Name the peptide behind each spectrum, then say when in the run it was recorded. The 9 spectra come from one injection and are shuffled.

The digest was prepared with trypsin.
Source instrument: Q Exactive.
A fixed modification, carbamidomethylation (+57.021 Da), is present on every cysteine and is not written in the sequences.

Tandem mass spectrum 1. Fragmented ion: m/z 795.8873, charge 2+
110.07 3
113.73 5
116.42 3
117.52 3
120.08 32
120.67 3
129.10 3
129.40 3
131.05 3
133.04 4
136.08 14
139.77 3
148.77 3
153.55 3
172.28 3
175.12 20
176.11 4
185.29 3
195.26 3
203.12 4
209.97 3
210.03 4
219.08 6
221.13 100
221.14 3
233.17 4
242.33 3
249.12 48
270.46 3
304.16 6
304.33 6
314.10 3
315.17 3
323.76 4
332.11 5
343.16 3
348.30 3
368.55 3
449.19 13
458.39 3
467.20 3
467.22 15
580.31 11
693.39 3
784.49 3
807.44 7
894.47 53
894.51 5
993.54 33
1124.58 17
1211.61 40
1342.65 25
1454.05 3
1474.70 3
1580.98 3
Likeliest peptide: TFMSMVSNLLYER
Conf.: 0.99
Other candidates: none
Peak annotations: immonium F at 120.08, immonium Y at 136.08, y1 at 175.12, internal MS at 219.08, a2 at 221.13, b2 at 249.12, y2 at 304.16, internal SNL at 315.17, b4-H2O at 449.19, b4 at 467.20, y3 at 467.22, y4 at 580.31, y5 at 693.39, y6 at 807.44, y7 at 894.47, y8 at 993.54, y9 at 1124.58, y10 at 1211.61, y11 at 1342.65
Recorded at 108.2 min

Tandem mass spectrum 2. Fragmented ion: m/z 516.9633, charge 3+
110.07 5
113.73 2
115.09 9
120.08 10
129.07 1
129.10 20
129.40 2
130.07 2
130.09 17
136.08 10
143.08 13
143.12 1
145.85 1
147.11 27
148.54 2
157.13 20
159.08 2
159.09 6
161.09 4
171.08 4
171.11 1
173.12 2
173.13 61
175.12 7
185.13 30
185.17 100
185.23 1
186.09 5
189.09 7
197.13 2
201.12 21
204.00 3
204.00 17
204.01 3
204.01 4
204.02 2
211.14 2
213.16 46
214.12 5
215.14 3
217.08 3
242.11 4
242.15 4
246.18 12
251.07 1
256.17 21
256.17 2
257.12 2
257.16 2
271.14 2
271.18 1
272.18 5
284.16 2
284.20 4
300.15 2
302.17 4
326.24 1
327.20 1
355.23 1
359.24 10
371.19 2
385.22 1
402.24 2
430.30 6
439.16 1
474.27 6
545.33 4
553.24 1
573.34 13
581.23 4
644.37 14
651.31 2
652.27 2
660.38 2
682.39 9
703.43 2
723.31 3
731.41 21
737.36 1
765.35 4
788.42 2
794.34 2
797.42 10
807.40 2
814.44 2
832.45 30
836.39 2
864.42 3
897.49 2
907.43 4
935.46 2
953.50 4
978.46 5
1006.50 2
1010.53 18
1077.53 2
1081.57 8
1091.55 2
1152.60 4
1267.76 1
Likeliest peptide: IVLAAAGGVDHDALVK
Conf.: 0.99
Other candidates: none
Peak annotations: immonium H at 110.07, y1-H2O at 129.10, y1-NH3 at 130.09, y1 at 147.11, a2 at 185.17, internal AGG at 186.09, b2 at 213.16, internal AAA at 214.12, y2 at 246.18, internal LAA at 256.17, internal AAGG at 257.12, internal AAAG at 271.14, internal VLA at 284.20, internal DAL at 300.15, b3 at 326.24, internal LAAA at 327.20, internal VLAA at 355.23, y4 at 430.30, internal DHDA at 439.16, y5 at 545.33, y6 at 682.39, y7 at 797.42, y9 at 953.50, y10 at 1010.53, y11 at 1081.57, y12 at 1152.60
Recorded at 58.2 min

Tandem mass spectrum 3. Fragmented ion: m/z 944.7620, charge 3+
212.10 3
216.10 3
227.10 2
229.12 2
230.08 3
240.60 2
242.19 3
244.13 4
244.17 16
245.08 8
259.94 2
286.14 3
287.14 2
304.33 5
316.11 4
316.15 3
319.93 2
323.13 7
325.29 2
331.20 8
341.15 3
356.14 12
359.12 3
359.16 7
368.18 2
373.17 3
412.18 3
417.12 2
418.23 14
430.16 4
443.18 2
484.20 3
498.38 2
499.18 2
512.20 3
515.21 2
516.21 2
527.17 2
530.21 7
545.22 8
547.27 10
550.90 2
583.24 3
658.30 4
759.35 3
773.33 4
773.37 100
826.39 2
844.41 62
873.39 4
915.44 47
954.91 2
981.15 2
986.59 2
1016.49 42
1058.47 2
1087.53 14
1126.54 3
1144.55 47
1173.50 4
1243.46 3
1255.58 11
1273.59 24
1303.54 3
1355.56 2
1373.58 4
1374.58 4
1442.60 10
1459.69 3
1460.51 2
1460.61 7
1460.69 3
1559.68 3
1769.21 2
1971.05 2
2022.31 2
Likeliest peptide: IKDDGETNANDEASVEGATAAPEESSPK
Conf.: 0.99
Other candidates: none
Peak annotations: internal TN at 216.10, internal PE at 227.10, internal VE at 229.12, internal ND at 230.08, b2 at 242.19, internal KD at 244.13, y2 at 244.17, internal DE at 245.08, internal VEG at 286.14, internal TNA at 287.14, internal DEA at 316.11, internal SVE at 316.15, y3 at 331.20, internal PEE at 356.14, internal NDE at 359.12, internal KDD at 359.16, internal SVEG at 373.17, internal DDGE at 417.12, y4 at 418.23, internal ANDE at 430.16, internal PEES at 443.18, internal PEESS at 530.21, y5 at 547.27, b6 at 658.30, b7 at 759.35, y7 at 773.37, y8-H2O at 826.39, y8 at 844.41, b8 at 873.39, y9 at 915.44, y10 at 1016.49, b10 at 1058.47, y11 at 1087.53, y12-H2O at 1126.54, y12 at 1144.55, b11 at 1173.50, y13-H2O at 1255.58, y13 at 1273.59, b13-H2O at 1355.56, b13 at 1373.58, b13 iso1 at 1374.58, b14-H2O at 1442.60, y15 at 1459.69, b14 at 1460.61, y15 iso1 at 1460.69, b15 at 1559.68
Recorded at 41.9 min

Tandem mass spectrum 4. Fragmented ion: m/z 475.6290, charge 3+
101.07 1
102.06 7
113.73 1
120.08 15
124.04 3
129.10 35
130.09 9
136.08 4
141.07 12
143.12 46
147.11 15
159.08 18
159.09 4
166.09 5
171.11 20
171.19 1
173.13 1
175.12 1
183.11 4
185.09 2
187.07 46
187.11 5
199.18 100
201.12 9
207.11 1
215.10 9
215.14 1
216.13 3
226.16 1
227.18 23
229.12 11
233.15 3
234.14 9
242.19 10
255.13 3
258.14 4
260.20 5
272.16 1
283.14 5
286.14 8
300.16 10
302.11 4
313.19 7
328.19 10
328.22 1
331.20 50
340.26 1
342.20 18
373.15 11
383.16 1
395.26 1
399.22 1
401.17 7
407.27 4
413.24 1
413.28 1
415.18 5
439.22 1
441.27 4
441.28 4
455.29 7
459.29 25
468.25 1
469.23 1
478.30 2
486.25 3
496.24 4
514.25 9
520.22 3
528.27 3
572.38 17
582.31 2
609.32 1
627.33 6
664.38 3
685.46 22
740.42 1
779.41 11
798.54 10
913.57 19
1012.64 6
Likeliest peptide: LLGEVDLLIKPSK
Conf.: 0.99
Other candidates: none
Peak annotations: immonium E at 102.06, y1-H2O at 129.10, y1-NH3 at 130.09, internal LG-CO at 143.12, y1 at 147.11, internal GE-CO at 159.08, internal LG at 171.11, internal PS at 185.09, internal GE at 187.07, internal VD-CO at 187.11, a2 at 199.18, internal EV-CO at 201.12, internal VD at 215.10, y2-H2O at 216.13, internal KP at 226.16, b2 at 227.18, internal EV at 229.12, y2 at 234.14, internal IK at 242.19, internal GEV at 286.14, internal LGE at 300.16, y3-H2O at 313.19, internal VDL at 328.19, y3 at 331.20, internal LLI at 340.26, internal DLL at 342.20, internal LGEV at 399.22, internal GEVD at 401.17, b4 at 413.24, internal VDLL at 441.27, y4-H2O at 441.28, internal DLLI at 455.29, y4 at 459.29, y5 at 572.38, b6-H2O at 609.32, b6 at 627.33, y6 at 685.46, b7 at 740.42, y7 at 798.54, y8 at 913.57, y9 at 1012.64
Recorded at 75.6 min

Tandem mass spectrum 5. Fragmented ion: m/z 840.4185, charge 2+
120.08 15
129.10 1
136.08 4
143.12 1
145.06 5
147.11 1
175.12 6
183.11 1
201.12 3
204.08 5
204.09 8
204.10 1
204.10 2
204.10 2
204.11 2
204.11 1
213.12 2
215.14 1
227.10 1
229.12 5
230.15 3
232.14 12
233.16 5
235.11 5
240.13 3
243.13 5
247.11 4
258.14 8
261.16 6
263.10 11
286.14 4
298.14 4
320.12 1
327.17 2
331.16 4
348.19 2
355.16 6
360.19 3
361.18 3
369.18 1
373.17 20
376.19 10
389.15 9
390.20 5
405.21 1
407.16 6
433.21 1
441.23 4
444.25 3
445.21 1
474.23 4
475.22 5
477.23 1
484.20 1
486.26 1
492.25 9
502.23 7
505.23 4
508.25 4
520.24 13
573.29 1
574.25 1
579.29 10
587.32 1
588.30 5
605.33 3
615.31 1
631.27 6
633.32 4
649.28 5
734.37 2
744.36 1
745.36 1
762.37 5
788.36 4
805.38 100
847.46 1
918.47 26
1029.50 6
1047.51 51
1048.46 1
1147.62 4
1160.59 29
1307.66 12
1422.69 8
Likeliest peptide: SGIDFIEIPEAFEGR
Conf.: 0.99
Other candidates: none
Peak annotations: immonium F at 120.08, b2 at 145.06, y1 at 175.12, internal ID-CO at 201.12, internal IE-CO at 215.14, internal PE at 227.10, internal ID at 229.12, a3 at 230.15, y2 at 232.14, internal FI-CO at 233.16, internal DF-CO at 235.11, b3-H2O at 240.13, internal IE at 243.13, b3 at 258.14, internal FI at 261.16, internal DF at 263.10, internal GID at 286.14, internal PEA at 298.14, b4-H2O at 355.16, y3 at 361.18, b4 at 373.17, internal IDF at 376.19, internal FIE at 390.20, internal GIDF at 433.21, internal PEAF at 445.21, a5 at 492.25, b5-H2O at 502.23, internal DFIE at 505.23, y4 at 508.25, b5 at 520.24, internal PEAFE at 574.25, y5 at 579.29, a6 at 605.33, b6-H2O at 615.31, internal PEAFEG at 631.27, b6 at 633.32, a7 at 734.37, b7-H2O at 744.36, b7 at 762.37, y7-NH3 at 788.36, y7 at 805.38, y8 at 918.47, y9-H2O at 1029.50, y9 at 1047.51, y10 at 1160.59, y11 at 1307.66, y12 at 1422.69
Recorded at 98.3 min

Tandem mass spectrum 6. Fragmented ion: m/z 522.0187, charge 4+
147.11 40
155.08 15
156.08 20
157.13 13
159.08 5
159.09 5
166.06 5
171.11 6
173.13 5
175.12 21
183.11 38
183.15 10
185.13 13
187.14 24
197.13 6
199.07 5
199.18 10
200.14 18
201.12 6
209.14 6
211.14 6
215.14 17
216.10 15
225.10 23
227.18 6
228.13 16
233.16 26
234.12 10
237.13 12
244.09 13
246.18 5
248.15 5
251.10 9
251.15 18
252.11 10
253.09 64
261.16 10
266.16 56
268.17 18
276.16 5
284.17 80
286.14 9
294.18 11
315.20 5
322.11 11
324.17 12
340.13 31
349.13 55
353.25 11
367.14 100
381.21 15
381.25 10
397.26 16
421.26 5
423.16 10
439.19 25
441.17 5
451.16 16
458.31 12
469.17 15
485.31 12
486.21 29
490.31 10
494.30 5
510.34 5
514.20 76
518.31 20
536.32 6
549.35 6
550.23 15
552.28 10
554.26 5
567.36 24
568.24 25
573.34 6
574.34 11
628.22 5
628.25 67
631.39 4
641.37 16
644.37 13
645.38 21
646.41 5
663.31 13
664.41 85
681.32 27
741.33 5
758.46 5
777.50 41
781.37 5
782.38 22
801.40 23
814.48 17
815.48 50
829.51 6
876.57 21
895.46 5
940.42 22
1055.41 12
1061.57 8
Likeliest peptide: HDNFNLEDSHVLPGLIHK
Conf.: 0.99
Other candidates: none
Peak annotations: y1 at 147.11, a2 at 225.10, b2 at 253.09, y2-H2O at 266.16, internal LPG at 268.17, y2 at 284.17, internal DSH-H2O at 322.11, internal SHV at 324.17, internal DSH at 340.13, b3-H2O at 349.13, b3 at 367.14, internal LPGL at 381.25, y3 at 397.26, internal GLIH at 421.26, internal DSHV at 439.19, internal EDSH at 469.17, a4 at 486.21, y4 at 510.34, b4 at 514.20, internal PGLIH at 518.31, y5 at 567.36, b5 at 628.25, y6 at 664.41, b6 at 741.33, y7 at 777.50, y8 at 876.57, b9-NH3 at 1055.41
Recorded at 66.7 min

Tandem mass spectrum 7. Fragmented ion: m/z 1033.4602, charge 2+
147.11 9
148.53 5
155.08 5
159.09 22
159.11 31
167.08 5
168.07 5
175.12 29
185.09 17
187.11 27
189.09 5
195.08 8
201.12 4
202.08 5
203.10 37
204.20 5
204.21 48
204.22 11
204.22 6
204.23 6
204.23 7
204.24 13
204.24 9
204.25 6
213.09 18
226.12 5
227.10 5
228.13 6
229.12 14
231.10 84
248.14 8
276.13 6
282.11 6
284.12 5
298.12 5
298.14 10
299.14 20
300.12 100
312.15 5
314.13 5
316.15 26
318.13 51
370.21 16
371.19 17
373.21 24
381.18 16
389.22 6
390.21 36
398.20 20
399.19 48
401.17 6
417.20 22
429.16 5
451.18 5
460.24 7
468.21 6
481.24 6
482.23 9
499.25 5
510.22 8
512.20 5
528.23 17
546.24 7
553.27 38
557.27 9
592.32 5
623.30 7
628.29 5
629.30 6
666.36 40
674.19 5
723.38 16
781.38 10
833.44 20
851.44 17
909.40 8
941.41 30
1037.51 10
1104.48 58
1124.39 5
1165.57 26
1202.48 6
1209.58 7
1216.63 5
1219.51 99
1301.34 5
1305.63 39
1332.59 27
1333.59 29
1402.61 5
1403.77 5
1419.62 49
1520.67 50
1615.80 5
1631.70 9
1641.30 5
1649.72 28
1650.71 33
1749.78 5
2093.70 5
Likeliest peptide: TESVETSIDYCDIYSQR
Conf.: 0.99
Other candidates: none
Peak annotations: internal SV-CO at 159.11, y1 at 175.12, internal SV at 187.11, internal TS at 189.09, internal SI at 201.12, a2 at 203.10, b2-H2O at 213.09, internal VE at 229.12, b2 at 231.10, internal ESV-H2O at 298.14, b3-H2O at 300.12, internal ESV at 316.15, b3 at 318.13, y3 at 390.21, b4-H2O at 399.19, b4 at 417.20, b5-H2O at 528.23, b5 at 546.24, y4 at 553.27, y5 at 666.36, y6 at 781.38, y7 at 941.41, y8 at 1104.48, y9-NH3 at 1202.48, y9 at 1219.51, y10 at 1332.59, y10 iso1 at 1333.59, y11 at 1419.62, y12 at 1520.67, y13-H2O at 1631.70, y13 at 1649.72, y13 iso1 at 1650.71
Recorded at 66.7 min

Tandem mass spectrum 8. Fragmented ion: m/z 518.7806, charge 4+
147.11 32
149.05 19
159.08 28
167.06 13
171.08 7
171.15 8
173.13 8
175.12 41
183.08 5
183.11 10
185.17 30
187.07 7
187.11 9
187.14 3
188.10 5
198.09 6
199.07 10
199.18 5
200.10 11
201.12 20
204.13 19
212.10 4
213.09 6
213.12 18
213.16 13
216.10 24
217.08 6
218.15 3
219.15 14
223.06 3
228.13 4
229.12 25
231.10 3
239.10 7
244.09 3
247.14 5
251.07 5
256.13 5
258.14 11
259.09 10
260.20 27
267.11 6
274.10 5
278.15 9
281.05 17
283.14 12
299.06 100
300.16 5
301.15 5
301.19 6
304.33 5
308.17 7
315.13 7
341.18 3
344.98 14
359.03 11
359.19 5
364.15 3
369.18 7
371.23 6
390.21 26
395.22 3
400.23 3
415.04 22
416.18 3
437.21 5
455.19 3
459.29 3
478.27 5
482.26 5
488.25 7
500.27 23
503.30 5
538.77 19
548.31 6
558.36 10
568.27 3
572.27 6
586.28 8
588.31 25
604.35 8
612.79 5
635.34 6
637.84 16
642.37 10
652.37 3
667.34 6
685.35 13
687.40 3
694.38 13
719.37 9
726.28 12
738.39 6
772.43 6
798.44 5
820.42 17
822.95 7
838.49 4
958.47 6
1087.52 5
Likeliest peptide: IDAQTGVLVVTGEHSPHRR
Conf.: 0.99
Other candidates: none
Peak annotations: y1 at 175.12, a2 at 201.12, b2 at 229.12, internal TGV at 258.14, b3 at 300.16, internal AQT at 301.15, internal DAQ at 315.13, internal TGVL at 371.23, y6++ at 395.22, internal DAQT at 416.18, y8++ at 488.25, y9++ at 538.77, y4-NH3 at 548.31, b6-H2O at 568.27, b6 at 586.28, y10++ at 588.31, y5-NH3 at 635.34, y11++ at 637.84, y5 at 652.37, b7-H2O at 667.34, b7 at 685.35, y12++ at 694.38, y14++ at 772.43, b8 at 798.44, y15++ at 822.95
Recorded at 47.2 min

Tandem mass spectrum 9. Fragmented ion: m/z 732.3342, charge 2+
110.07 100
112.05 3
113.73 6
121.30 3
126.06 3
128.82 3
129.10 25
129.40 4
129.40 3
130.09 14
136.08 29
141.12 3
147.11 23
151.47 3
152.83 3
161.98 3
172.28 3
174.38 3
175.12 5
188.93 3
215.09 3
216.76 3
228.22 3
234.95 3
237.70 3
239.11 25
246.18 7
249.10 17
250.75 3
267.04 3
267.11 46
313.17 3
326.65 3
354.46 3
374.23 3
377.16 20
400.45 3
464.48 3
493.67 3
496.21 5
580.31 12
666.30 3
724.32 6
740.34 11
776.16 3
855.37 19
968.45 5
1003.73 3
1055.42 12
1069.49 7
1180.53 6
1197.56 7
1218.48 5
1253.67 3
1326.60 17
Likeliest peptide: HEQTIDCGGGYVK
Conf.: 0.99
Other candidates: none
Peak annotations: immonium H at 110.07, y1-H2O at 129.10, y1-NH3 at 130.09, immonium Y at 136.08, y1 at 147.11, a2 at 239.11, y2 at 246.18, b2-H2O at 249.10, b2 at 267.11, b3-H2O at 377.16, b4 at 496.21, y6 at 580.31, b6 at 724.32, y7 at 740.34, y8 at 855.37, y9 at 968.45, b10 at 1055.42, y10 at 1069.49, y11-NH3 at 1180.53, y11 at 1197.56, b11 at 1218.48, y12 at 1326.60
Recorded at 34.6 min